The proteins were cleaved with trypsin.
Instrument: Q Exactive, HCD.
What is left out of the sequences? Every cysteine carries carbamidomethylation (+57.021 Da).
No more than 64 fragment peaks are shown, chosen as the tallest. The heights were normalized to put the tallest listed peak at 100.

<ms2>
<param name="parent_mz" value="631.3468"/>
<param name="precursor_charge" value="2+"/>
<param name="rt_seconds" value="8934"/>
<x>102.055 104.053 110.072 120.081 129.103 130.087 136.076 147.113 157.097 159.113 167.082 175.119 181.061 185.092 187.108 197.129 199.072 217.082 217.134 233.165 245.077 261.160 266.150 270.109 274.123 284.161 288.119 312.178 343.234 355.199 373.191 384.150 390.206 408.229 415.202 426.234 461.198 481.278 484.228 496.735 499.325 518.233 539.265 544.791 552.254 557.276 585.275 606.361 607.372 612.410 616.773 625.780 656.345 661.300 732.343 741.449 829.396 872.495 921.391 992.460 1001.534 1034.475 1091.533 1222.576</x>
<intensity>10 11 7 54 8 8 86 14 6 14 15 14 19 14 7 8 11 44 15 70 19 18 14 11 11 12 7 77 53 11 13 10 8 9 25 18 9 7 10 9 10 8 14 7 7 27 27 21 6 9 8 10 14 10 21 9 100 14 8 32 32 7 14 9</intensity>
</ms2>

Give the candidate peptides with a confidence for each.
FIEMELGVPVK
Estimated confidence: firm

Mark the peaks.
233.17,a2
120.08,Imm-F
343.23,y3
1001.53,y9
261.16,b2
872.50,y8
147.11,y1
104.05,Imm-M
102.06,Imm-E
499.33,y5
612.41,y6
741.45,y7
390.21,b3
130.09,y1-NH3
129.10,y1-H2O

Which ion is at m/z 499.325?
m/z 499.325 = y5; the last 5 residues (GVPVK), charge 1+.

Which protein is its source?
Adenylosuccinate synthetase isozyme 2 (ADSS2, Q5ZJL5, Gallus gallus), residues 426 to 436.

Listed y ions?
y1, y3, y5, y6, y7, y8 and y9.

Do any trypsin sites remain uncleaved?
None.